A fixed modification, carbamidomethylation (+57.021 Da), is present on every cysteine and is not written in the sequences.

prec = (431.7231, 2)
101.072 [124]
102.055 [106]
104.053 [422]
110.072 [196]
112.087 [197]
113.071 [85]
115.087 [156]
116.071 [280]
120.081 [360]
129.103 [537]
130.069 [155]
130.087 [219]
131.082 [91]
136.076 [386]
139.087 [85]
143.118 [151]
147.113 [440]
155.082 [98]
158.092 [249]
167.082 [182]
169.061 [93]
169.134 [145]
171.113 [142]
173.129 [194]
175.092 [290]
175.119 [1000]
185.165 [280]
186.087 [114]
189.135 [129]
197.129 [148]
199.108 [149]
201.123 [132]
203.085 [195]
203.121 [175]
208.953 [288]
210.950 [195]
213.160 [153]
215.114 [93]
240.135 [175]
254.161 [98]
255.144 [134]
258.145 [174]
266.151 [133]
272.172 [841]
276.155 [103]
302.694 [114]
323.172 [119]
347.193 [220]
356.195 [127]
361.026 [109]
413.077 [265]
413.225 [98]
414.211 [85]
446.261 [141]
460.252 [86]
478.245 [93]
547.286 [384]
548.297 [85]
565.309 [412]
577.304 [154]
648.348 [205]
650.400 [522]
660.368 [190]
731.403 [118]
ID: MAISSPTR (confidence 0.85)
Modifications: none | Molecular formula: C35H63N11O12S | Calculated mass: 861.4378 Da | Error: -7.2 ppm | Intensity explained: 24% | Cleavages seen: 5 of 7 | From protein: Eukaryotic translation initiation factor 3 subunit M (NCU02813, Q7SEK1) | Protein's organism: Neurospora crassa | Observed mass: 861.432 Da
Ions assigned: 175.119: y(1)+ | 104.053: imm. M | 547.286: y(5)+ | 175.092: a(2)+ | 158.092: y(1)-NH3+ | 112.087: imm. R-NH3 | 203.085: b(2)+ | 660.368: y(6)+ | 356.195: y(3)-NH3+ | 731.403: y(7)+ | 460.252: y(4)+

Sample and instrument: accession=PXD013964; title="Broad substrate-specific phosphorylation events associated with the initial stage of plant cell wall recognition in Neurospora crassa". Organism: Neurospora crassa. For digestion, trypsin was used. MS used: Q Exactive.